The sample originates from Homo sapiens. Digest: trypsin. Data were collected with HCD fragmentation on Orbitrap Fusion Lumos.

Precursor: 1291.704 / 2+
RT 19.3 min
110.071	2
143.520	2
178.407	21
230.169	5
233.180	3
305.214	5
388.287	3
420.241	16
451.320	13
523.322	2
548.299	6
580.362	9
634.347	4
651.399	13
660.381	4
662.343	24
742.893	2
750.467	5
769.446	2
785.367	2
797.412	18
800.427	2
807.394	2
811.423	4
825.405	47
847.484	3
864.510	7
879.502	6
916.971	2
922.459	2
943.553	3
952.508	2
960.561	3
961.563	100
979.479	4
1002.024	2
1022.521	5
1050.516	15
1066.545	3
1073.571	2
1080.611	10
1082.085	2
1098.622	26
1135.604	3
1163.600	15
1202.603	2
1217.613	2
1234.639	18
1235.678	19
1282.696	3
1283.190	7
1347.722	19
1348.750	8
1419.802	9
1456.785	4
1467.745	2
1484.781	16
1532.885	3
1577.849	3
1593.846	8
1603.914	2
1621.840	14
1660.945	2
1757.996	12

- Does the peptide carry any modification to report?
  The answer is yes: a TMTpro tag on the N-terminus and a TMTpro tag on K18.

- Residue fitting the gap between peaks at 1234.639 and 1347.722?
  The match is leucine or isoleucine (L/I): gap 113.083, residue mass 113.084.

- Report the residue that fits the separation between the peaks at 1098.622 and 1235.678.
  The residue mass of histidine (H) is 137.059, which matches the gap of 137.056.

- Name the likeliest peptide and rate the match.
  (tmtpro)-DQNYPGAIAIHHPNVAEK(tmtpro)
Estimated confidence: 0.99

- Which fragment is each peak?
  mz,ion
451.320,y1+
580.362,y2+
651.399,y3+
750.467,y4+
864.510,y5+
961.563,y6+
1098.622,y7+
1235.678,y8+
1419.802,y10+
1532.885,y11+
1603.914,y12+
1660.945,y13+
1757.996,y14+
879.502,y14++
1082.085,y17++
420.241,b1+
548.299,b2+
662.343,b3+
825.405,b4+
922.459,b5+
979.479,b6+
1050.516,b7+
1163.600,b8+
1234.639,b9+
1347.722,b10+
1484.781,b11+
742.893,b11++
1621.840,b12+
811.423,b12++
916.971,b14++
1002.024,b16++
1066.545,b17++
847.484,y5-NH3+
943.553,y6-H2O+
1080.611,y7-H2O+
1073.571,y17-NH3++
807.394,b4-H2O+
1217.613,b9-NH3+
1467.745,b11-NH3+
634.347,a3+
797.412,a4+
1022.521,a7+
1135.604,a8+
1456.785,a11+
1593.846,a12+
1282.696,p-H2O++
1283.190,p-NH3++
523.322,internal PGAIAI
110.071,immonium H
305.214,cleaved tag

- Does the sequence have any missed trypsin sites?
  Zero.

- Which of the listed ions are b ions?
  b1, b2, b3, b4, b5, b6, b7, b8, b9, b10, b11, b12, b14, b16 and b17.

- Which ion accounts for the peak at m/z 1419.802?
  m/z 1419.802 is labelled y10+, which refers to the last 10 residues (AIHHPNVAEK), charge 1+.